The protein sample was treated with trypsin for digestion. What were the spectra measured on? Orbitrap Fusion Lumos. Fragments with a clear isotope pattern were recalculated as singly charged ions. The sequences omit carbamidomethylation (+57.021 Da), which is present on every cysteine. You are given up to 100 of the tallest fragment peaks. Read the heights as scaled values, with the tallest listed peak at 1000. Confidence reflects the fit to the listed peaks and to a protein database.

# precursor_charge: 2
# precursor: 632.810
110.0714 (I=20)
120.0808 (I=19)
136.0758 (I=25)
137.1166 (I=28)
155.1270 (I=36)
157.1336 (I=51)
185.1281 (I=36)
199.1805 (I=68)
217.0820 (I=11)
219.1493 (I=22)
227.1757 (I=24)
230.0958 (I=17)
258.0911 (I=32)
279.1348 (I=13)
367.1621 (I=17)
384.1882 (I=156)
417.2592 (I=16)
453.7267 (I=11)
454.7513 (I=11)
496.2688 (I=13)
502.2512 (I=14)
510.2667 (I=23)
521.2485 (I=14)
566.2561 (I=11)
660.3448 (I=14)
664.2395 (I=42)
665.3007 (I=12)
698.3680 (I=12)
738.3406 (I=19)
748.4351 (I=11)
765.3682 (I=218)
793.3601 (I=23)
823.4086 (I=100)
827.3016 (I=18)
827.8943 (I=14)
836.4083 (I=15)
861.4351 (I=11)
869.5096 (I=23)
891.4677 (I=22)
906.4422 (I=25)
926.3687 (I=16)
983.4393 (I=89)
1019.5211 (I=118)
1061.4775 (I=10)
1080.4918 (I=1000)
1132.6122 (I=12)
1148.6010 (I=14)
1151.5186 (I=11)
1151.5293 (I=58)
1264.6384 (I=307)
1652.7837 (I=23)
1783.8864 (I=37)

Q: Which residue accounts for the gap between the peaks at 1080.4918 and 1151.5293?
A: It works out to 71.0375, which fits alanine (A) (residue mass 71.0371).

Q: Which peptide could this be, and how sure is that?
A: IAPCYQDYVK(+8)
Conf.: high
Other possibilities: none close

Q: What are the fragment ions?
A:
155.1270  y1 +K(+8)
417.2592  y3 +YV
660.3448  y5 +QD
823.4086  y6 +Y
983.4393  y7 +C
1080.4918  y8 +P
1151.5293  y9 +A
185.1281  b2 +IA
137.1166  y1-H2O
157.1336  a2
230.0958  int PC-CO
258.0911  int PC
664.2395  int PCYQD
827.3016  int PCYQDY
136.0758  Imm-Y